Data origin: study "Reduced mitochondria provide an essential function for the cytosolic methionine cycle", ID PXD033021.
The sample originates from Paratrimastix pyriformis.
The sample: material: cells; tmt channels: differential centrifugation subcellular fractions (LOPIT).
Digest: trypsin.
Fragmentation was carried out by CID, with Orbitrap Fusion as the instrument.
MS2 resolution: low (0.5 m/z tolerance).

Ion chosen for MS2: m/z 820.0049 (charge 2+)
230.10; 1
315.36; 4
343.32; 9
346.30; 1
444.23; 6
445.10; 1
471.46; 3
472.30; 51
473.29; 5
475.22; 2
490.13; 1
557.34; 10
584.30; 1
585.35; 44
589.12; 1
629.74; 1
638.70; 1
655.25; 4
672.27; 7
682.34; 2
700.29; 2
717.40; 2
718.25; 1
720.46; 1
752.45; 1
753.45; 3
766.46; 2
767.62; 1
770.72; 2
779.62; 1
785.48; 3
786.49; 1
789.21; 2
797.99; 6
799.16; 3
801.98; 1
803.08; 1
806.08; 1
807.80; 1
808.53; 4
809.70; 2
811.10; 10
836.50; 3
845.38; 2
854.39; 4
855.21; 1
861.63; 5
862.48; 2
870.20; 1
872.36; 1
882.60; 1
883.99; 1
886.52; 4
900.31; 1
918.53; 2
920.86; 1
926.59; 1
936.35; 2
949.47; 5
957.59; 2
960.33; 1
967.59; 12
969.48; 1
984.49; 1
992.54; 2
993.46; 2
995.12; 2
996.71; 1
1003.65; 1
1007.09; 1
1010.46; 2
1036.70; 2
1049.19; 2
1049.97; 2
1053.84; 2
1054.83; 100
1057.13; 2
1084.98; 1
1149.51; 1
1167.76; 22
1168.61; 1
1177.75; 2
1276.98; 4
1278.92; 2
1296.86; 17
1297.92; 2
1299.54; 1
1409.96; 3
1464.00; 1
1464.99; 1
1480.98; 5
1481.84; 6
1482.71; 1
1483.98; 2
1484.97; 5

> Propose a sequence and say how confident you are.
{"[+229.1629]-IEIPATLPLVSTR": "99%"}

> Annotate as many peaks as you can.
672.27,y6+
785.48,y7+
886.52,y8+
1054.83,y10+
1167.76,y11+
1296.86,y12+
343.32,b1+
472.30,b2+
585.35,b3+
753.45,b5+
854.39,b6+
967.59,b7+
1177.75,b9+
1276.98,b10+
655.25,y6-NH3+
1278.92,y12-H2O+
836.50,b6-H2O+
949.47,b7-H2O+
315.36,a1+
557.34,a3+ or y5-H2O+
811.10,p-H2O++
473.29,b2+ isotope
786.49,y7+ isotope
855.21,b6+ isotope
1168.61,y11+ isotope
1297.92,y12+ isotope

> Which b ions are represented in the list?
b1, b2, b3, b5, b6, b7, b9 and b10.

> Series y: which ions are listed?
y6, y7, y8, y10, y11 and y12.

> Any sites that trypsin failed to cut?
None present.